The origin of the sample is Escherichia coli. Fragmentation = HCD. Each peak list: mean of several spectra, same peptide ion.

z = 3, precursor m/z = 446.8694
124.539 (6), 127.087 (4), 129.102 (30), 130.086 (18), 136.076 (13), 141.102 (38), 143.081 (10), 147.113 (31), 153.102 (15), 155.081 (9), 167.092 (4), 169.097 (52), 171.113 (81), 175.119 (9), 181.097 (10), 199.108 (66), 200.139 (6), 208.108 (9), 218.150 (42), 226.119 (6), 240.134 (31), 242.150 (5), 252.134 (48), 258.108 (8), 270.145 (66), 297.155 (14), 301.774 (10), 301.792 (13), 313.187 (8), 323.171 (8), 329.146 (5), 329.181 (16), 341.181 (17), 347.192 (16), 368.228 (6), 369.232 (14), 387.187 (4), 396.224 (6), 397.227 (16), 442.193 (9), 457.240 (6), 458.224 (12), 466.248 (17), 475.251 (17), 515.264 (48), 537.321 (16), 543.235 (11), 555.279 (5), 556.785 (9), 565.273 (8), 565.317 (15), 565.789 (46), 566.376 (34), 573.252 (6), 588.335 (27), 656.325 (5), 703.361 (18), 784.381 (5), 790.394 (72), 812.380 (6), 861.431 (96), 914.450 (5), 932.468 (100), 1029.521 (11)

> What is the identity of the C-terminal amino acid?
Lysine, symbol K.

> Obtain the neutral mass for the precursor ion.
With 1.00728 as the proton mass, (m/z − 1.00728) × 3 = 1337.586 Da.

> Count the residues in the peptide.
It contains 13 residues.

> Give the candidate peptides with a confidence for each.
GAT(ph)PAASDIQEAK
Assignment confidence: confident, 99%

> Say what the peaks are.
y(1)-H2O at 129.102, y(1)-NH3 at 130.086, y(1) at 147.113, y(2)-H2O at 200.139, y(2) at 218.150, PAA internal at 240.134, QEA internal at 329.146, y(3)-H2O at 329.181, y(3) at 347.192, y(7)-NH3++ at 387.187, PAASD internal at 442.193, y(4)-H2O at 457.240, y(4)-NH3 at 458.224, y(4) at 475.251, y(10)++ at 515.264, PAASDI internal at 555.279, y(11)-H3PO4++ at 556.785, y(5) at 588.335, y(6) at 703.361, y(7) at 790.394, y(8) at 861.431, y(9)-H2O at 914.450, y(9) at 932.468, y(10) at 1029.521

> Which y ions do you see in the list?
y1, y2, y3, y4, y5, y6, y7, y8, y9 and y10.

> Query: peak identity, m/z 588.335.
m/z 588.335 represents y(5), namely the last 5 residues (IQEAK), charge 1+.

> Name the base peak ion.
What appears at m/z 932.468 is y(9), namely the last 9 residues (AASDIQEAK), charge 1+.

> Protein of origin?
Proline/betaine transporter (proP, P0C0L7), residues 448 to 460.